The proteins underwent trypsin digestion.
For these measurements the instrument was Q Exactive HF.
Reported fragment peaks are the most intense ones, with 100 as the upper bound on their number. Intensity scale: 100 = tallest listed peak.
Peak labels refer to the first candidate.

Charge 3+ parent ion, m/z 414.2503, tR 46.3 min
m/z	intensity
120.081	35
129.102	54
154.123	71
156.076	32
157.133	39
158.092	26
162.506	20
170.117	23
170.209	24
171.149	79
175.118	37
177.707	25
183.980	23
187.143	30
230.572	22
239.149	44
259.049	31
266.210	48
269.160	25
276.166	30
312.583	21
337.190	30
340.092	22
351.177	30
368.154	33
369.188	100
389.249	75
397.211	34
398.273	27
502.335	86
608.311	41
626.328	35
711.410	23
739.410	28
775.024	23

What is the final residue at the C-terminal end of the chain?
Residue: arginine (R).

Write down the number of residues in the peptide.
11 residues long.

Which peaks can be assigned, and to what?
175.118 = y1, 276.166 = y2, 389.249 = y3, 502.335 = y4, 626.328 = b6, 739.410 = b7, 158.092 = y1-NH3, 239.149 = b2-NH3, 120.081 = b2-NH3²⁺, 608.311 = b6-H2O, 711.410 = a7, 369.188 = internal RPD

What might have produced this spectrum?
VRPDGTLLLTR
Probability: 99%

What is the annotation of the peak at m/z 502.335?
Identity of m/z 502.335: y4 - the last 4 residues (LLTR), charge 1+.

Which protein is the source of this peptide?
SMP-30/Gluconolactonase/LRE-like region domain-containing protein (IFM46972_03115, A0A8H3NC31, Aspergillus udagawae), residues 62 to 72 (other genes whose proteins hold it: 4).

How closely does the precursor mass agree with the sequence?
From the calculated m/z, 414.2506, an error of -0.7 ppm follows.

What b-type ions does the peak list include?
b6 and b7.